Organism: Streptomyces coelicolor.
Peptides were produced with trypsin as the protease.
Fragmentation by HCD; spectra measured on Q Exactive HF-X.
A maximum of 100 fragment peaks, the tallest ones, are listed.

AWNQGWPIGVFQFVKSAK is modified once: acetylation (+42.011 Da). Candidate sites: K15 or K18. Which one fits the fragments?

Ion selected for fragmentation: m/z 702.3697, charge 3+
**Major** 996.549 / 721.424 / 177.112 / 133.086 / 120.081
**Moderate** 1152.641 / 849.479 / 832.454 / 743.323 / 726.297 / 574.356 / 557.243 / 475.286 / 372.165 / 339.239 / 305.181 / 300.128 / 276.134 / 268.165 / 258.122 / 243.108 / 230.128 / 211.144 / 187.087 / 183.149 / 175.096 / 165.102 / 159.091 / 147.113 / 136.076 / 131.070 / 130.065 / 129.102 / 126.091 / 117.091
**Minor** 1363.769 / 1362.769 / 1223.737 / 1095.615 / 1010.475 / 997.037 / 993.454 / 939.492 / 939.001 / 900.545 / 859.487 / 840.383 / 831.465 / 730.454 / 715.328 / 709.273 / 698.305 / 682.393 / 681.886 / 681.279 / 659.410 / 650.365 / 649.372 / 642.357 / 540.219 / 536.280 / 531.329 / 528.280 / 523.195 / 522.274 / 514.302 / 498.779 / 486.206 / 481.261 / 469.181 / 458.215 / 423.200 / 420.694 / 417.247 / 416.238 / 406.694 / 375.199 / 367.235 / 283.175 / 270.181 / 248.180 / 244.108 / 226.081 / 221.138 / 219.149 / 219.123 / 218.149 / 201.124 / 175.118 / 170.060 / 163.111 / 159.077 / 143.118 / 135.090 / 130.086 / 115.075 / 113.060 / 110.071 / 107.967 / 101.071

K15 accounts for y1 at 147.113, y2 at 218.149 and y3 at 305.181, which K18 cannot do. The answer is K15, corresponding to AWNQGWPIGVFQFVK(ac)SAK.

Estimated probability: 98%
Labelled peaks: 101.071: Imm-Q | 120.081: Imm-F | 126.091: Imm-K(ac)-NH3 | 129.102: y1-H2O | 130.086: y1-NH3 | 143.118: Imm-K(ac) | 147.113: y1 | 159.091: Imm-W | 201.124: y2-NH3 | 218.149: y2 | 230.128: a2 | 258.122: b2 | 268.165: internal-PIG | 270.181: internal-IGV | 300.128: internal-NQG | 305.181: y3 | 367.235: internal-PIGV | 372.165: b3 | 375.199: internal-VFQ | 416.238: y7-H2O²⁺ | 417.247: internal-FVK(ac) | 423.200: internal-FQF | 475.286: y4 | 486.206: internal-WNQG | 498.779: y8²⁺ | 514.302: internal-PIGVF | 540.219: b5-NH3 | 557.243: b5 | 574.356: y5 | 642.357: internal-PIGVFQ | 681.886: y12²⁺ | 682.393: y12²⁺ iso1 | 715.328: a6 | 721.424: y6 | 726.297: b6-NH3 | 743.323: b6 | 831.465: y7-H2O | 832.454: y7-NH3 | 840.383: b7 | 849.479: y7 | 993.454: b9-NH3 | 996.549: y8 | 1010.475: b9 | 1095.615: y9 | 1152.641: y10 | 1362.769: y12 | 1363.769: y12 iso1